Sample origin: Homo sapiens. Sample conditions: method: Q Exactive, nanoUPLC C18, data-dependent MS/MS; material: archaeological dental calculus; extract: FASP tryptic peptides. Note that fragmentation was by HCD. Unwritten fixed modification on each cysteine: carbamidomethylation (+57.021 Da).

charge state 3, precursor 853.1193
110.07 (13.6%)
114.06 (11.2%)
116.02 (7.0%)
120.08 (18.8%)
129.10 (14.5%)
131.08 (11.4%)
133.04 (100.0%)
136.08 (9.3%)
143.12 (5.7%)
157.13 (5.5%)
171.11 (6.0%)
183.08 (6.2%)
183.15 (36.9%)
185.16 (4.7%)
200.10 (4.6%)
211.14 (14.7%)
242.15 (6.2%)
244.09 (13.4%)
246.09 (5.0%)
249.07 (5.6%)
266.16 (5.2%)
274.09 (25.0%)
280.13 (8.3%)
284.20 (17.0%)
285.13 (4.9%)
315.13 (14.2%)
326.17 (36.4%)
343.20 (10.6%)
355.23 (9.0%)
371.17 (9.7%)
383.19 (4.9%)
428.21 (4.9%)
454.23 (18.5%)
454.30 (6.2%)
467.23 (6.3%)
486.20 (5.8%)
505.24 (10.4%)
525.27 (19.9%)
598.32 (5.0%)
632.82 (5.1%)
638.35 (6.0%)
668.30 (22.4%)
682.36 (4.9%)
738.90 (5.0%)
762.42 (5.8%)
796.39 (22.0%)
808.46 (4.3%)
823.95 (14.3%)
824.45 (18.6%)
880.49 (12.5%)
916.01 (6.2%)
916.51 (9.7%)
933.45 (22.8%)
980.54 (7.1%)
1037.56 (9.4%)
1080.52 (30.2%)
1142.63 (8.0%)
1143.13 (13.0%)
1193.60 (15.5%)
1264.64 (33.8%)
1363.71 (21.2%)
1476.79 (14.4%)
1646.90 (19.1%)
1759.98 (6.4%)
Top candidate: (+42.01)-ACPLDQAIGLLVAIFHKYSGREG
Confidence: 0.99
Modifications: acetylation on the N-terminus; Theoretical neutral mass: 2556.3159 Da; Error: +7.9 ppm; Bond coverage: 15 of 22; Species: Homo sapiens; Measured neutral mass: 2556.336 Da; Residues the ladder does not order: P3-L4, D5-Q6, G9-L10, S19-G23
Peak identities: 133.04 imm. C(cam); 183.15 internal PL-CO; 326.17 internal PLD; 1264.64 y11; 1080.52 y9; 274.09 b2; 933.45 y8; 668.30 y6; 796.39 y7; 1363.71 y12; 525.27 internal PLDQA; 1646.90 y15; 120.08 imm. F; 824.45 y15^2 M+1; 454.23 internal PLDQ; 284.20 internal IGL; 1193.60 y10; 211.14 internal PL; 1476.79 y13; 823.95 y15^2; 315.13 internal DQA; 110.07 imm. H; 244.09 internal DQ; 1143.13 y21^2 M+1; 880.49 y16^2; 114.06 b1; 505.24 y5; 371.17 internal CPL; 916.51 y17^2 M+1; 1037.56 y19^2; 136.08 imm. Y; 355.23 internal AIGL; 1142.63 y21^2; 1759.98 y16; 467.23 y8^2; 916.01 y17^2; 242.15 internal AIG; 171.11 internal IG; 638.35 internal PLDQAI; 486.20 internal CPLD; 143.12 internal IG-CO; 266.16 internal HK; 632.82 y11^2; 246.09 a2; 738.90 y13^2; 285.13 internal FH; 682.36 y12^2; 428.21 internal LDQA; 200.10 internal QA